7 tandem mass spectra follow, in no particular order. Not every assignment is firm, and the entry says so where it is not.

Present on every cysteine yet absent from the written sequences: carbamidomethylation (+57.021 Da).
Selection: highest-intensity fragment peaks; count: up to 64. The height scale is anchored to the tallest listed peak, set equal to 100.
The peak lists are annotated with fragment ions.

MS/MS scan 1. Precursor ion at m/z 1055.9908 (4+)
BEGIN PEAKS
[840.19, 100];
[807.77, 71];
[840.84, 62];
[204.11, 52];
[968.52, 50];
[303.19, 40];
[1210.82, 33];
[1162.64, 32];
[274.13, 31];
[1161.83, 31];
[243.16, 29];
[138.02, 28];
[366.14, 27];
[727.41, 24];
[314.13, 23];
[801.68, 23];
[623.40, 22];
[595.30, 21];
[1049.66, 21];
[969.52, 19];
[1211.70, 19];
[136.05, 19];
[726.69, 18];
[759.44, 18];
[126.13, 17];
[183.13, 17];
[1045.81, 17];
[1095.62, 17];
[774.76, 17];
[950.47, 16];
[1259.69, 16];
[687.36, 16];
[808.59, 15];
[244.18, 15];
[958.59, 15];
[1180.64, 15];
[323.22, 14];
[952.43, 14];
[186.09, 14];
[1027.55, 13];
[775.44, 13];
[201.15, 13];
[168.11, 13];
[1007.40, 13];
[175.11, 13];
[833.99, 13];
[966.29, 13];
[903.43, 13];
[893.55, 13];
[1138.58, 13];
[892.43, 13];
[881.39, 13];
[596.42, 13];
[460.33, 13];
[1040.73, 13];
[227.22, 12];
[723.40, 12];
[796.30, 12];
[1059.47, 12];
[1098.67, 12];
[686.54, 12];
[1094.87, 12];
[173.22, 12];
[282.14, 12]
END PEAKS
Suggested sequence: no reliable match

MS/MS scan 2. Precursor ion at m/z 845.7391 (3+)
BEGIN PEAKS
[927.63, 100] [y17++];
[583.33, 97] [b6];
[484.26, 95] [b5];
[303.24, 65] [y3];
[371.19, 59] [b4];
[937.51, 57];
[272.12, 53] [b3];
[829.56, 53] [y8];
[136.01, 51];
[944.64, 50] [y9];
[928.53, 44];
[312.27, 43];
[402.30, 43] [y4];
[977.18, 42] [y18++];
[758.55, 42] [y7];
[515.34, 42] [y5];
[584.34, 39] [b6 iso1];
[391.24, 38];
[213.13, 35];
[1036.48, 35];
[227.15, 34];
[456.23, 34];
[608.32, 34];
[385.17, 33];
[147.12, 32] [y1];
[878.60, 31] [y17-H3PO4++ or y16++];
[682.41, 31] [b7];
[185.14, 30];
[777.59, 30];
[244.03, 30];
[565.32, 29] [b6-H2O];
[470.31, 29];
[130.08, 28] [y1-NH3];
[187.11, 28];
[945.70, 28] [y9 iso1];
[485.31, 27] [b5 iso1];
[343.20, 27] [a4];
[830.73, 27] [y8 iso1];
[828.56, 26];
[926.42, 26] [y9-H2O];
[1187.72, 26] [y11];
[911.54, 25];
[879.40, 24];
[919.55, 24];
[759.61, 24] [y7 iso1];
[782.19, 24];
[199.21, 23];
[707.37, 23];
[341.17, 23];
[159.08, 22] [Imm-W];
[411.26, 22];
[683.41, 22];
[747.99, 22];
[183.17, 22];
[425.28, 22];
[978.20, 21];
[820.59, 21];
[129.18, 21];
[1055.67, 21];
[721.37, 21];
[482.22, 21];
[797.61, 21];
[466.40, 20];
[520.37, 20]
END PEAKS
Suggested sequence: GDVVLVVPS(+79.97)DSEADQDAGWLVGVK
How sure: 55%
Alternative assignments: GDVVLVVPSDS(+79.97)EADQDAGWLVGVK, probability 45%
These differ only in where the modification sits.

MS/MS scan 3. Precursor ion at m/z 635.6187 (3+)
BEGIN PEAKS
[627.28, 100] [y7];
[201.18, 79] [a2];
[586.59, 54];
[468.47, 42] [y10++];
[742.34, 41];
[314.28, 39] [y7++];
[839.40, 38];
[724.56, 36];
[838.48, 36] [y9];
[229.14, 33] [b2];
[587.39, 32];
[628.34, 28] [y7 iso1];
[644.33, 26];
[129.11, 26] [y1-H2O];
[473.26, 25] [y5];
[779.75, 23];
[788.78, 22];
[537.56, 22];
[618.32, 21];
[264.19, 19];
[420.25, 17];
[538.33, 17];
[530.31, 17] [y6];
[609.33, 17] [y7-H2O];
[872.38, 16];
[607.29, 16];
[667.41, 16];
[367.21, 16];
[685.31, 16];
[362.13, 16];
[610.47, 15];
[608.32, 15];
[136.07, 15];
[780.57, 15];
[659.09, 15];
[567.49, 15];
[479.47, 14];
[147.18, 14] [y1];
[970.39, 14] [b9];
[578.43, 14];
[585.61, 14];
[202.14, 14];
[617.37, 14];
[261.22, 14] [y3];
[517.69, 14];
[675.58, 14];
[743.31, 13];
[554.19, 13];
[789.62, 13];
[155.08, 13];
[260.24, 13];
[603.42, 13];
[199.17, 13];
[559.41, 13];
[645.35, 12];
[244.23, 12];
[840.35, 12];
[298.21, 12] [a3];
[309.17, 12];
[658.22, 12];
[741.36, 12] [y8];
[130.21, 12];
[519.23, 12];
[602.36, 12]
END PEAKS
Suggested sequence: VEPPS(+79.97)PPEGPPNPGPDGGK
How sure: 99%
PTMs: phosphorylation on S5 | Chemical formula: C80H122N21O31P | Mass error: -0.6 ppm

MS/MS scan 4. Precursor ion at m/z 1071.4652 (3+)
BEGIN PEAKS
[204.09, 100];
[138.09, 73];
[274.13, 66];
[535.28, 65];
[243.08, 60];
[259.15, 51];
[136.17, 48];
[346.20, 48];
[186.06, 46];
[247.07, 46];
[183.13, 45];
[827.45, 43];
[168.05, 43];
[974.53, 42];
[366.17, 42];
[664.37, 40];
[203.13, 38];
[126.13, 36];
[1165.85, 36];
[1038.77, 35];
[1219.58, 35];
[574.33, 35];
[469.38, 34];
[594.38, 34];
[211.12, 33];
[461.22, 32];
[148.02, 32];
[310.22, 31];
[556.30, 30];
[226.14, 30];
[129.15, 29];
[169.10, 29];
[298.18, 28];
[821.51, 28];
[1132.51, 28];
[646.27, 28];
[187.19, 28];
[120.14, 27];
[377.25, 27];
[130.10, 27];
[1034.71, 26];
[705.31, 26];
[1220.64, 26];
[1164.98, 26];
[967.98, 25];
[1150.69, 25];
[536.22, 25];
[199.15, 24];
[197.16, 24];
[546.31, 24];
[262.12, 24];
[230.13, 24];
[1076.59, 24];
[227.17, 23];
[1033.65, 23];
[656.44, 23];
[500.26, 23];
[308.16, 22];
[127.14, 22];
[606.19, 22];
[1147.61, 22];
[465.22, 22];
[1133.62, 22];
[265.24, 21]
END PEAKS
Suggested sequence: unassigned

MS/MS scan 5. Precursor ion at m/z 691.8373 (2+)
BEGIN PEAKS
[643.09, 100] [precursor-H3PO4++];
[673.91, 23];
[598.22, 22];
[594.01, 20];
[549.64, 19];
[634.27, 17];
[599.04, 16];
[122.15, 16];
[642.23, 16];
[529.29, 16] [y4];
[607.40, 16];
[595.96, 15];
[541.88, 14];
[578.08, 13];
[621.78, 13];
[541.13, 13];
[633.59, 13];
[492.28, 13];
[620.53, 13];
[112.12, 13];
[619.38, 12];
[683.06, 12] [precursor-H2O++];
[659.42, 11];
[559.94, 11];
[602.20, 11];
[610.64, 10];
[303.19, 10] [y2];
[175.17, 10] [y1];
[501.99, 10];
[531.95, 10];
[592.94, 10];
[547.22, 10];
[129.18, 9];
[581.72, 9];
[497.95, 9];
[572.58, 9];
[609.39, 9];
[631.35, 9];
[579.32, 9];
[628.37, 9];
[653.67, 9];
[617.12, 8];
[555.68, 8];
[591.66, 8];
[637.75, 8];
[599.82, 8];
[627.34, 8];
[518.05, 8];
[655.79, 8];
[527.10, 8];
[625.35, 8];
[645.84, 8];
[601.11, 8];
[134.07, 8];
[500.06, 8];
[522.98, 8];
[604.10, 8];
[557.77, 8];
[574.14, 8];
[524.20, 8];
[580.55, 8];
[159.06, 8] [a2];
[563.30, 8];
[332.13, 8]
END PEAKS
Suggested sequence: VSDGVTKS(+79.97)PEKR
How sure: 95%
PTMs: phosphorylation on S8 | Chemical formula: C54H96N17O23P | Mass error: -0.2 ppm

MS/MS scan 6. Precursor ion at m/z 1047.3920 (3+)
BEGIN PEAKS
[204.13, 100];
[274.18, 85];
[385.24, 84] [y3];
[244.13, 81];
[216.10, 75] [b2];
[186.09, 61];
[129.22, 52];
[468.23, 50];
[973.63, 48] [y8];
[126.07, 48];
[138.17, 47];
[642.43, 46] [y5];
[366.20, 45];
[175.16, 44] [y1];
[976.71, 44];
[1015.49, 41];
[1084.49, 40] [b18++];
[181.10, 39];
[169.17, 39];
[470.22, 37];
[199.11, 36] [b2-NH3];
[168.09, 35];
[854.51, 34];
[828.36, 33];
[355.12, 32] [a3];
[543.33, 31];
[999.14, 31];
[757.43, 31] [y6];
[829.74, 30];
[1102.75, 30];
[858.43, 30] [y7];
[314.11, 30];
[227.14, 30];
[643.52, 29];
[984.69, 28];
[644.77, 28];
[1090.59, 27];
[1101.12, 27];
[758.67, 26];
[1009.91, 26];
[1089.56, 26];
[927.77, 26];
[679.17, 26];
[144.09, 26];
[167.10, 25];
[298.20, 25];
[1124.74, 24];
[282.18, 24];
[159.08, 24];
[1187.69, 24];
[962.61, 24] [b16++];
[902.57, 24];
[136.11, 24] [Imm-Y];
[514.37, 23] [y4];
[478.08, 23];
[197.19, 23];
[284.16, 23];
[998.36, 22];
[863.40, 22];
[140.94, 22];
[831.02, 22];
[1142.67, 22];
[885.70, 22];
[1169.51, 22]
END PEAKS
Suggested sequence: SQS(+79.97)DLDDQHDYDSVAS(+79.97)DEDTDQEPLR
How sure: 60%
Alternative assignments: SQS(+79.97)DLDDQHDYDS(+79.97)VASDEDTDQEPLR, probability 20%; SQSDLDDQHDYDS(+79.97)VAS(+79.97)DEDTDQEPLR, probability 15%
These differ only in where the modification sits.

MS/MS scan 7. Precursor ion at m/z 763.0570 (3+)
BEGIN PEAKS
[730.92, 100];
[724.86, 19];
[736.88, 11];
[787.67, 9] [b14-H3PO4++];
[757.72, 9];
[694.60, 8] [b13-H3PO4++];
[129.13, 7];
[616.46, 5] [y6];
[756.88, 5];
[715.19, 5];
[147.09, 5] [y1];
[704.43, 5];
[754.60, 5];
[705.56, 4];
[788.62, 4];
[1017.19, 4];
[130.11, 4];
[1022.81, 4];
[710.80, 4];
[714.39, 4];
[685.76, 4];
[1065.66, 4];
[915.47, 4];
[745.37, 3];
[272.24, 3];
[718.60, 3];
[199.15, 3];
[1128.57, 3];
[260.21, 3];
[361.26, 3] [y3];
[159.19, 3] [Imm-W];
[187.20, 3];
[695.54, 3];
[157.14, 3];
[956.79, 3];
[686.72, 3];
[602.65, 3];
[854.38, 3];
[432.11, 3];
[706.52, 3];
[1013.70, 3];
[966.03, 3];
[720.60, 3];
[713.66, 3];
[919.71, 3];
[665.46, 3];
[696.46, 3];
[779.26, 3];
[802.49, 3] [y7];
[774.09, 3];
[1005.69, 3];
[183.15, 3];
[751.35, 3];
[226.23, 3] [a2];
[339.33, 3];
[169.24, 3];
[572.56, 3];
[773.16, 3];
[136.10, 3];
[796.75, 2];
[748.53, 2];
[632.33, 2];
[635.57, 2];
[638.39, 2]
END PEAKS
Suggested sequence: RPPQRPEGLLS(+79.97)SSWPSATLK
How sure: 35%
Alternative assignments: RPPQRPEGLLSSS(+79.97)WPSATLK, probability 30%; RPPQRPEGLLSS(+79.97)SWPSATLK, probability 25%
These differ only in where the modification sits.

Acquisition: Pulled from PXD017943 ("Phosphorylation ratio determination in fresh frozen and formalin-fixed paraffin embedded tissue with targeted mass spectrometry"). The specimen is from Homo sapiens. Instrument | Orbitrap Fusion Lumos. Low-resolution MS/MS; allow 0.5 m/z on fragment masses.